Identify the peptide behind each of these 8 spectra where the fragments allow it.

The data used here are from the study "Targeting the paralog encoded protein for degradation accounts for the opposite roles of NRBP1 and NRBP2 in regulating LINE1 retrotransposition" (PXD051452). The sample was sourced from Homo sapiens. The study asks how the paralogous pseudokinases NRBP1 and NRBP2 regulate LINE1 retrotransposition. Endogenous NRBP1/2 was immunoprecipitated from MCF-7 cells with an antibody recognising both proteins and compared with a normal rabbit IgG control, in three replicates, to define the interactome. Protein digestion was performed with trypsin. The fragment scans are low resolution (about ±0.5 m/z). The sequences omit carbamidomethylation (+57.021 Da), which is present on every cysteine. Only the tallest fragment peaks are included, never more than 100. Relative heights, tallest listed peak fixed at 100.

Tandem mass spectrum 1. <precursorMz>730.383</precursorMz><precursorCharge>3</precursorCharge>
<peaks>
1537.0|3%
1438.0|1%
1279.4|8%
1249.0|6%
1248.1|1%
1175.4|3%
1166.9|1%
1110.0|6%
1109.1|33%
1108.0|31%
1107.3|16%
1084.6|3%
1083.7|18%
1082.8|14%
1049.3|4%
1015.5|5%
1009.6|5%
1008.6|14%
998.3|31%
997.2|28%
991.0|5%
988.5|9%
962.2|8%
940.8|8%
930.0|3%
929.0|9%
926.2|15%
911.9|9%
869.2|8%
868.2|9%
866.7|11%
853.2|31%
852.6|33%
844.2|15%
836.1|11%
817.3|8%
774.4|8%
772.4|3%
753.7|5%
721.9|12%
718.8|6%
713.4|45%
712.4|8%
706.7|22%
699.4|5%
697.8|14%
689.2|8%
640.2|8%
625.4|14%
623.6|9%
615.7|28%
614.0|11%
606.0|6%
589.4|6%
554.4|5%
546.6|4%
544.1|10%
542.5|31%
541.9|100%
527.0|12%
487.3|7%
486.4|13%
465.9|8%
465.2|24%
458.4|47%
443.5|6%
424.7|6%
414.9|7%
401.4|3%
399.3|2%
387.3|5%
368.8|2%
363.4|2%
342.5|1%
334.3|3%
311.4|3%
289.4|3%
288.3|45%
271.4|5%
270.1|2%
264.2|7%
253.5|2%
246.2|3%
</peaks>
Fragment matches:
| m/z | ion |
|---|---|
| 401.4 | y_3+ +PER |
| 458.4 | y_4+ +G |
| 774.4 | y_8+ |
| 465.2 | y_10++ +PG |
| 1082.8 | y_12+ +PG |
| 541.9 | y_12++ |
| 640.2 | y_14++ +PV |
| 753.7 | y_16++ +KV |
| 852.6 | y_18++ +PT |
| 926.2 | y_19++ +F |
| 997.2 | y_21++ +AA |
| 697.8 | y_22+++ +P |
| 486.4 | b_5+ |
| 1108.0 | b_11+ |
| 554.4 | b_11++ |
| 866.7 | b_19++ |
Peptide call: VPAAFPTKVPVPGPGSGGN[Deamidated]GPER
Reliability: probable, 95%
Modifications: deamidation on N19 | Intensity explained: 36% | Residues the ladder does not order: P6-T7, K8-V9, P10-V11, P12-G13, P14-G15, S16-N19, P21-R23

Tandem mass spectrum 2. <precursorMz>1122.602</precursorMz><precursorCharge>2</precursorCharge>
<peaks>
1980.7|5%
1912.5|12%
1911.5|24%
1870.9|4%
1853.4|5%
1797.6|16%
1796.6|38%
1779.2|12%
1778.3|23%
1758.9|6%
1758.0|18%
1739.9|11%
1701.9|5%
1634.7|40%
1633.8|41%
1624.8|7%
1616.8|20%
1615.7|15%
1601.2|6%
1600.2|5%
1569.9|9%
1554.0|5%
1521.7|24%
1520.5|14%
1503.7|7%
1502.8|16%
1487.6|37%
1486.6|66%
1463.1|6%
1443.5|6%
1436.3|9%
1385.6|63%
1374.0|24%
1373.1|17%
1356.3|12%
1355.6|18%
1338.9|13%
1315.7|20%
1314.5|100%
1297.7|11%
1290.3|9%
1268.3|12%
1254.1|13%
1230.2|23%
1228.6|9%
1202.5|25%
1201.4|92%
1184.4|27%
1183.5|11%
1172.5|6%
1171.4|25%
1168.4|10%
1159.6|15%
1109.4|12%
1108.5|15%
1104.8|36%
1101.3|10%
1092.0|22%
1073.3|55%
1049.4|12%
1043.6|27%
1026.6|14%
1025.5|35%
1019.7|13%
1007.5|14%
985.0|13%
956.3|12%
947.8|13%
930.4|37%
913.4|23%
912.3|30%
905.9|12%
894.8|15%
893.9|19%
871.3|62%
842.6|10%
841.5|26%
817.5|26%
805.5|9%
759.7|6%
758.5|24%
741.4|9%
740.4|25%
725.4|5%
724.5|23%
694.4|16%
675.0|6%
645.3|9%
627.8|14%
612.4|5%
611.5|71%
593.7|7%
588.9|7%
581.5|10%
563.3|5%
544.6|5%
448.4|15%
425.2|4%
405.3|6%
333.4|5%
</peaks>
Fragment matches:
| m/z | ion |
|---|---|
| 871.3 | y_7+ |
| 1073.3 | y_8+ +W[Oxidation] |
| 1201.4 | y_9+ +Q |
| 1314.5 | y_10+ +L |
| 1385.6 | y_11+ +A |
| 1486.6 | y_12+ +T |
| 1870.9 | y_16+ |
| 645.3 | b_6+ |
| 930.4 | b_9+ +LTA |
| 1043.6 | b_10+ +L |
| 1633.8 | b_14+ |
| 1183.5 | y_9-H2O+ |
| 1184.4 | y_9-NH3+ |
| 912.3 | b_9-H2O+ |
| 1025.5 | b_10-H2O+ |
| 1355.6 | b_12-H2O+ |
| 1502.8 | b_13-H2O+ |
| 1615.7 | b_14-H2O+ |
| 1616.8 | b_14-NH3+ |
| 1980.7 | b_17-H2O+ |
| 913.4 | b_9-H2O+ 13C |
| 1026.6 | b_10-H2O+ 13C |
| 1202.5 | y_9+ 13C |
| 1487.6 | y_12+ 13C |
| 1634.7 | b_14+ 13C |
Peptide call: IIM[Oxidation]IGTLTALQW[Oxidation]FIYDSVK
Reliability: probable, 90%
Modifications: oxidation on M3 and oxidation on W12 | Intensity explained: 46% | Residues the ladder does not order: I1-M3, I4-T6, F13-I14, Y15-K19

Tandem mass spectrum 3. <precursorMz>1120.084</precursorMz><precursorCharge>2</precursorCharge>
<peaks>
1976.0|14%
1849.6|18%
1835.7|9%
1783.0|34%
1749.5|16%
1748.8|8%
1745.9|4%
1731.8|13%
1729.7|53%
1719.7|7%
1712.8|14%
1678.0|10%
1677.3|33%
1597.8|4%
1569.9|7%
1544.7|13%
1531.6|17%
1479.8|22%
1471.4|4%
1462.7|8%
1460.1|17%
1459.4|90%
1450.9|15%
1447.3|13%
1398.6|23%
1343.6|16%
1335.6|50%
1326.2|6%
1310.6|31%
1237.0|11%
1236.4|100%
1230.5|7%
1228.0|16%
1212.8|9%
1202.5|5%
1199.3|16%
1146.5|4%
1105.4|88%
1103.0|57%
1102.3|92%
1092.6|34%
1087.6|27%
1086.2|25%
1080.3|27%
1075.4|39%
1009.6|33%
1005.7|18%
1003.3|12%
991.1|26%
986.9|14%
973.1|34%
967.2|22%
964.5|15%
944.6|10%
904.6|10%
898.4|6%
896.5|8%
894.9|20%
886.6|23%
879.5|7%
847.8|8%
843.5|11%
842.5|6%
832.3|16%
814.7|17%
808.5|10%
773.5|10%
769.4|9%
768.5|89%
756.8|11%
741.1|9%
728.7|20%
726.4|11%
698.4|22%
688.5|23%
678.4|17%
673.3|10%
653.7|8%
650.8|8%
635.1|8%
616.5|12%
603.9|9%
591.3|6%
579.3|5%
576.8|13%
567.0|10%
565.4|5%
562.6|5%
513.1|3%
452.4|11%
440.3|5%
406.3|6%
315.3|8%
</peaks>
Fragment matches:
| m/z | ion |
|---|---|
| 768.5 | y_6+ |
| 896.5 | y_7+ +Q |
| 1009.6 | y_8+ +L |
| 1236.4 | y_10+ +LN |
| 1335.6 | y_11+ +V |
| 1748.8 | y_15+ |
| 1849.6 | y_16+ +T |
| 904.6 | b_8+ |
| 1003.3 | b_9+ +V |
| 1230.5 | b_11+ +LN |
| 1343.6 | b_12+ +L |
| 1729.7 | b_15+ +QDE[Methyl] |
| 406.3 | y_3-NH3+ |
| 635.1 | y_5-H2O+ |
| 879.5 | y_7-NH3+ |
| 1544.7 | y_13-H2O+ |
| 1731.8 | y_15-NH3+ |
| 973.1 | y_17-H2O++ |
| 886.6 | b_8-H2O+ |
| 1569.9 | b_14-NH3+ |
| 1712.8 | b_15-NH3+ |
| 1202.5 | a_11+ |
| 769.4 | y_6+ 13C |
Peptide call: IYLTADNLVLNLQDE[Methyl]SFTR
Reliability: probable, 85%
Other candidates: something else - outside chance, 15%
Modifications: methylation on E15 | Intensity explained: 30% | Residues the ladder does not order: I1-L3, A5-L8, L10-N11, D14-E15, S16-R19

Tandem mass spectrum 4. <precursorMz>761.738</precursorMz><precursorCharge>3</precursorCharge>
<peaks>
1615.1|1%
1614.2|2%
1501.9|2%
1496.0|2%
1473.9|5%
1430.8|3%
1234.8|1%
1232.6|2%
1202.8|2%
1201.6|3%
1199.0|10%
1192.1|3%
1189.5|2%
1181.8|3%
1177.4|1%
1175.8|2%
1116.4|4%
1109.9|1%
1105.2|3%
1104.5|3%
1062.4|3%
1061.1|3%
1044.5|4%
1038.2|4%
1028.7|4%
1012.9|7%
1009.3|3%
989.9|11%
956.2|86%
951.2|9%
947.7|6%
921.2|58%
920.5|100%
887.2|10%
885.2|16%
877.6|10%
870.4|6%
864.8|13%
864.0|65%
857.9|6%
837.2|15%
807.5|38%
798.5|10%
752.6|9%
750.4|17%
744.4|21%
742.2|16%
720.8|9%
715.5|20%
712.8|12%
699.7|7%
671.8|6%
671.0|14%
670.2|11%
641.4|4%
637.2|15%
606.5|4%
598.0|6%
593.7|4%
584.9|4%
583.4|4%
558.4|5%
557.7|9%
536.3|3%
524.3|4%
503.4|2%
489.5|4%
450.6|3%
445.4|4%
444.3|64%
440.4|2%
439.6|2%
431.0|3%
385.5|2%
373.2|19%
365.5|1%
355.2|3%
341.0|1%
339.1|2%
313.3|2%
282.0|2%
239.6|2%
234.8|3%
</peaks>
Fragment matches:
| m/z | ion |
|---|---|
| 373.2 | y_3+ +PTR |
| 444.3 | y_4+ +A |
| 557.7 | y_10++ |
| 1501.9 | y_14+ |
| 524.3 | b_4+ |
| 807.5 | b_14++ |
| 864.0 | b_15++ +I |
| 920.5 | b_16++ +L |
| 956.2 | b_17++ +A |
| 355.2 | y_3-H2O+ |
| 641.4 | y_12-H2O++ |
| 798.5 | b_14-H2O++ |
| 715.5 | b_12++ or y_19+++ |
| 445.4 | y_4+ 13C |
Peptide call: [Delta:H(2)C(2)]-IDRIEESDQGPYAIILAPTR
Reliability: outside chance, 35%
Other candidates: something else - favoured, 65%

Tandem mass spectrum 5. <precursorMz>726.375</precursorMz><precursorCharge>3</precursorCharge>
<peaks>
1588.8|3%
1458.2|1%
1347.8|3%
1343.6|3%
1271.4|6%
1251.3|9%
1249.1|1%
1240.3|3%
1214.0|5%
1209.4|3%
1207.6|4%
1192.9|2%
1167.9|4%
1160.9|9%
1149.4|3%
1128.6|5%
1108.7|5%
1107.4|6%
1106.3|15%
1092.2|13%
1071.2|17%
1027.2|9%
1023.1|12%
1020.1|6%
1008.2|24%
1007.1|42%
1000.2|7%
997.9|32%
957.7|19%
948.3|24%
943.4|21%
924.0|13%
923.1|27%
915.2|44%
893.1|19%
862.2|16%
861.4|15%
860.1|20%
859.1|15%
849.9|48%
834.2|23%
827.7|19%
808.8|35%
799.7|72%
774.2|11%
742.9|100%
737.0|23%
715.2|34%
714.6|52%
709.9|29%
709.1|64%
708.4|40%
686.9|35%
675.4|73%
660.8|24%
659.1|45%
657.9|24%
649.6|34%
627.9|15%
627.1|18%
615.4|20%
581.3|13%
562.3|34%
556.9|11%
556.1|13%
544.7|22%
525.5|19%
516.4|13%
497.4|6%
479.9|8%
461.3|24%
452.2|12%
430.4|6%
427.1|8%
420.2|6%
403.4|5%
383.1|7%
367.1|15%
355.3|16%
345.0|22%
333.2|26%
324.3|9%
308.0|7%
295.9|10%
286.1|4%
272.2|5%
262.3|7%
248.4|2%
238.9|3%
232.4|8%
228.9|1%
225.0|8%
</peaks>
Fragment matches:
| m/z | ion |
|---|---|
| 333.2 | y_3+ +SVK |
| 461.3 | y_4+ +Q |
| 562.3 | y_5+ +T |
| 675.4 | y_6+ +L |
| 861.4 | y_8+ +SV |
| 1128.6 | y_11+ +GPL |
| 615.4 | y_12++ +T |
| 1343.6 | y_13+ +N |
| 286.1 | b_2+ +RE |
| 948.3 | b_7+ |
| 525.5 | b_8++ +T |
| 659.1 | b_11++ +GPL |
| 808.8 | b_14++ +SVL |
| 859.1 | b_15++ +T |
| 923.1 | b_16++ +Q |
| 737.0 | y_14-H2O++ |
| 544.7 | b_9-H2O++ |
| 742.9 | b_13-H2O++ |
| 849.9 | b_15-H2O++ |
| 1007.1 | b_18-H2O++ |
Peptide call: REEEE[Methyl]FNTGPLSVLTQSVK
Reliability: outside chance, 30%
Other candidates: REE[Methyl]EEFNTGPLSVLTQSVK - outside chance, 25%; REEE[Methyl]EFNTGPLSVLTQSVK - outside chance, 25%; RE[Methyl]EEEFNTGPLSVLTQSVK - outside chance, 5%; something else - outside chance, 15%
Positional isomers that this scan does not fully resolve.

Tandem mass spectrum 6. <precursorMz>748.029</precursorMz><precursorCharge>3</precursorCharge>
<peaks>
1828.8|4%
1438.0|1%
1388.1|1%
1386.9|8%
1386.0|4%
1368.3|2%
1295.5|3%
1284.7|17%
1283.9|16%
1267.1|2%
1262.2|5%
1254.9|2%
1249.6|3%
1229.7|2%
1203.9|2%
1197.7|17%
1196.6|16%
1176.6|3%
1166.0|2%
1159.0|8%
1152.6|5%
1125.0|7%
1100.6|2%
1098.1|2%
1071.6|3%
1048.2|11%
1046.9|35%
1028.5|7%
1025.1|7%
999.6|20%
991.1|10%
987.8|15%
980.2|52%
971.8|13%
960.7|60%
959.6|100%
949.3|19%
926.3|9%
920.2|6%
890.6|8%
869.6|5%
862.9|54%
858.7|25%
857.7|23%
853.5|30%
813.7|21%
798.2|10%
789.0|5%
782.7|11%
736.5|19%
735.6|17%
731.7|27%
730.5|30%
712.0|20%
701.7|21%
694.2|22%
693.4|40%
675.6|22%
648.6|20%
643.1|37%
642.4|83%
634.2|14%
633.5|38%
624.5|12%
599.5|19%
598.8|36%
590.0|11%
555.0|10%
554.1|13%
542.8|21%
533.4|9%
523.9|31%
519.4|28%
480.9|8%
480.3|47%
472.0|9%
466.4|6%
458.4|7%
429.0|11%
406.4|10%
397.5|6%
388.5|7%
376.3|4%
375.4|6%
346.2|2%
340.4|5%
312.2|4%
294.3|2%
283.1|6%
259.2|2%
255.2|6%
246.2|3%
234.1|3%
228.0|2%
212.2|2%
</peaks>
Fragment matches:
| m/z | ion |
|---|---|
| 519.4 | y_5+ |
| 648.6 | y_6+ +E |
| 959.6 | y_9+ +PIT |
| 1046.9 | y_10+ +S |
| 523.9 | y_10++ |
| 1386.0 | y_13+ +PEL |
| 693.4 | y_13++ |
| 813.7 | y_15++ +PE[Methyl] |
| 406.4 | b_5+ |
| 857.7 | b_10+ |
| 1196.6 | b_13+ +PEL |
| 598.8 | b_13++ |
| 1283.9 | b_14+ +S |
| 642.4 | b_14++ |
| 798.2 | b_17++ +PIT |
| 388.5 | b_5-H2O+ |
| 590.0 | b_13-H2O++ |
| 633.5 | b_14-H2O++ |
| 862.9 | b_18++ or y_8+ |
| 960.7 | y_9+ 13C |
Peptide call: HGGPGPGGPE[Methyl]PELSPITEGSEAR
Reliability: probable, 85%
Other candidates: something else - outside chance, 15%
Modifications: methylation on E10 | Intensity explained: 44% | Residues the ladder does not order: H1-G5, P6-G8, P9-E10, P11-L13, P15-T17, G19-R23

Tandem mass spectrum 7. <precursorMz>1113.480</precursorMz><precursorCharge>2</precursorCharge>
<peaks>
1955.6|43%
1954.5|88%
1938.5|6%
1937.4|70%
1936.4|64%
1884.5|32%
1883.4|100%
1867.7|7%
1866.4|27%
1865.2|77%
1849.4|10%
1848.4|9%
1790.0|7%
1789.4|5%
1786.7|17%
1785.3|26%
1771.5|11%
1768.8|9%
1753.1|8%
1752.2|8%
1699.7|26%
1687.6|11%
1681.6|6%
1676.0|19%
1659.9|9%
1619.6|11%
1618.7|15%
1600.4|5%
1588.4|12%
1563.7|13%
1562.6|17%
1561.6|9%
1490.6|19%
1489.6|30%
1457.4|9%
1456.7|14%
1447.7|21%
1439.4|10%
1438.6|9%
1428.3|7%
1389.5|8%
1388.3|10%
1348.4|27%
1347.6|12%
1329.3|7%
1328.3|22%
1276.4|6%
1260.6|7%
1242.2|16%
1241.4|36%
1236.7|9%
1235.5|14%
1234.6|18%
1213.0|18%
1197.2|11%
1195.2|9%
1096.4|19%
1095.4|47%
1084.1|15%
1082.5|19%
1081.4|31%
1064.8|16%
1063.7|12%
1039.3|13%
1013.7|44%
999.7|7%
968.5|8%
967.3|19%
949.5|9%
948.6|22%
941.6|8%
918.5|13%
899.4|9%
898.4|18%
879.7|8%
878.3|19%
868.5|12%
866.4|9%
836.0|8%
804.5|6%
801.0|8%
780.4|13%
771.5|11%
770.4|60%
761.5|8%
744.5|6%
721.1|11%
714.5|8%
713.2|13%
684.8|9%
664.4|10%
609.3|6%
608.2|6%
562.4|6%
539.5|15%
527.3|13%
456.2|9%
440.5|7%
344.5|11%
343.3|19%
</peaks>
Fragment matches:
| m/z | ion |
|---|---|
| 343.3 | y_3+ +APR |
| 456.2 | y_4+ +L |
| 527.3 | y_5+ +A |
| 713.2 | y_7+ +GE |
| 770.4 | y_8+ +G |
| 898.4 | y_9+ +Q |
| 1013.7 | y_10+ +D |
| 1241.4 | y_12+ +DL |
| 1489.6 | y_14+ +TM[Oxidation] |
| 1618.7 | y_15+ +E |
| 866.4 | y_16++ +L |
| 608.2 | b_5+ |
| 1328.3 | b_11+ |
| 1456.7 | b_12+ +Q |
| 1699.7 | b_15+ +GGE |
| 1883.4 | b_17+ +AL |
| 1954.5 | b_18+ +A |
| 967.3 | b_8-H2O+ |
| 1438.6 | b_12-H2O+ |
| 1439.4 | b_12-NH3+ |
| 1681.6 | b_15-H2O+ |
| 771.5 | y_8+ 13C |
| 899.4 | y_9+ 13C |
| 1329.3 | b_11+ 13C |
| 1490.6 | y_14+ 13C |
| 1619.6 | y_15+ 13C |
| 1884.5 | b_17+ 13C |
| 1955.6 | b_18+ 13C |
Peptide call: M[Dioxidation]DTDLETM[Oxidation]DLDQGGEALAPR
Reliability: favoured, 70%
Other candidates: something else - outside chance, 30%

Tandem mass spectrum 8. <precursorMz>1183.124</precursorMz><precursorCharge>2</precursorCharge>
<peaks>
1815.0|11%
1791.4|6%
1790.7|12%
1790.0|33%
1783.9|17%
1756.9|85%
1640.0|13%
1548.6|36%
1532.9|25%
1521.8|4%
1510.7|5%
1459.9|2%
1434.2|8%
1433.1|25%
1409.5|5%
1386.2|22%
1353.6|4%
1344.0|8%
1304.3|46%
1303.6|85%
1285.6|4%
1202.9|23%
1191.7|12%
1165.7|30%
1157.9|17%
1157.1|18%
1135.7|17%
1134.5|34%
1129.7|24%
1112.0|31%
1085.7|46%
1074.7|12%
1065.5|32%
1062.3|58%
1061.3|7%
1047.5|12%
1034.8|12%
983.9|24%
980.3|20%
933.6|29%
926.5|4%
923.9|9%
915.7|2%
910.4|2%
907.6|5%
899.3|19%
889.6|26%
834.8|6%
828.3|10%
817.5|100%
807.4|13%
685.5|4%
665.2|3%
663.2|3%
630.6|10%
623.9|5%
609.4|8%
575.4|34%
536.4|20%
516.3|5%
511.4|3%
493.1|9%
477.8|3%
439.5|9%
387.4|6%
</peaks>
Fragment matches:
| m/z | ion |
|---|---|
| 575.4 | y_5+ |
| 817.5 | y_7+ +NQ |
| 980.3 | y_8+ +Y |
| 1303.6 | y_11+ +LPL |
| 1756.9 | y_15+ |
| 907.6 | y_16++ +G |
| 439.5 | b_4+ |
| 609.4 | b_6+ +LG |
| 933.6 | b_9+ +PQV |
| 1062.3 | b_10+ +E |
| 1548.6 | b_14+ |
| 685.5 | y_6-H2O+ |
| 1285.6 | y_11-H2O+ |
| 915.7 | b_9-H2O+ |
Peptide call: [Delta:H(2)C(2)]-ILEGLGPQVELPLYNQPSDTR
Reliability: probable, 90%
Modifications: an acetaldehyde adduct on the N-terminus | Intensity explained: 39% | Residues the ladder does not order: I1-G4, P7-V9, L11-L13, N15-Q16, P17-R21